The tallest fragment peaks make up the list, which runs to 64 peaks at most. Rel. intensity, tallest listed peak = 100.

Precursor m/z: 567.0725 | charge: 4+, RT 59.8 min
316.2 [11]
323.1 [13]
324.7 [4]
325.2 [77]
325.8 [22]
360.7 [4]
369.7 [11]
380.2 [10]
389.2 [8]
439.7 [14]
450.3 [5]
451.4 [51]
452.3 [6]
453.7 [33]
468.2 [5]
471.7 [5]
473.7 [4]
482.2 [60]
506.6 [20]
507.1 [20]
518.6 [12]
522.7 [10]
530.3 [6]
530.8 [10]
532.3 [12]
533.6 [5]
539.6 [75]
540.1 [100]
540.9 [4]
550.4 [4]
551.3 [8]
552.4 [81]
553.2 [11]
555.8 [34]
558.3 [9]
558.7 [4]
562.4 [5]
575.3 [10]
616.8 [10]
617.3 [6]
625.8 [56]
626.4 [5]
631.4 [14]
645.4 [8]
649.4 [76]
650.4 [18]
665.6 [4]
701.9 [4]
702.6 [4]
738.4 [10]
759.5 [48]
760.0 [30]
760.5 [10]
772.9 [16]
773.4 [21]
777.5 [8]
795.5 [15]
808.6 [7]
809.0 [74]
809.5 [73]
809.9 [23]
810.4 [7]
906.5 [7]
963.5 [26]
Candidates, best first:
1. [TMTpro]-ARVEAALDSGQDVPTK[TMTpro], probability 99%
Modified residues: a TMTpro tag on the N-terminus and a TMTpro tag on K16
Matched intensity: 39%
Cleavages seen: 8 of 15
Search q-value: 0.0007
Organism: Streptomyces formicae
Assigned peaks:
316.2 [11] = b3^2
323.1 [13] = ?
324.7 [4] = ?
325.2 [77] = y3^2
325.8 [22] = ?
360.7 [4] = ?
369.7 [11] = ?
380.2 [10] = ?
389.2 [8] = ?
439.7 [14] = ?
450.3 [5] = ?
451.4 [51] = y1
452.3 [6] = y1+i
453.7 [33] = ?
468.2 [5] = ?
471.7 [5] = ?
473.7 [4] = ?
482.2 [60] = ?
506.6 [20] = ?
507.1 [20] = ?
518.6 [12] = ?
522.7 [10] = ?
530.3 [6] = ?
530.8 [10] = ?
532.3 [12] = b2
533.6 [5] = ?
539.6 [75] = ?
540.1 [100] = ?
540.9 [4] = ?
550.4 [4] = ?
551.3 [8] = ?
552.4 [81] = y2
553.2 [11] = y2+i
555.8 [34] = ?
558.3 [9] = ?
558.7 [4] = ?
562.4 [5] = ?
575.3 [10] = ?
616.8 [10] = ?
617.3 [6] = ?
625.8 [56] = y9^2
626.4 [5] = ?
631.4 [14] = b3
645.4 [8] = ?
649.4 [76] = y3
650.4 [18] = y3+i
665.6 [4] = ?
701.9 [4] = b11^2
702.6 [4] = ?
738.4 [10] = ?
759.5 [48] = b12^2
760.0 [30] = ?
760.5 [10] = ?
772.9 [16] = ?
773.4 [21] = ?
777.5 [8] = ?
795.5 [15] = ?
808.6 [7] = ?
809.0 [74] = b13^2
809.5 [73] = ?
809.9 [23] = ?
810.4 [7] = ?
906.5 [7] = ?
963.5 [26] = ?

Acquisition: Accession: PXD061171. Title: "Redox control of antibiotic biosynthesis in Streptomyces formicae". The sample was obtained from Streptomyces formicae. Experimental condition: material: whole-cell biomass; medium: SFM agar; time: 5 days growth. The protease here was trypsin. Run on Orbitrap Eclipse, fragmented with CID. The fragment scans are low resolution (about ±0.5 m/z).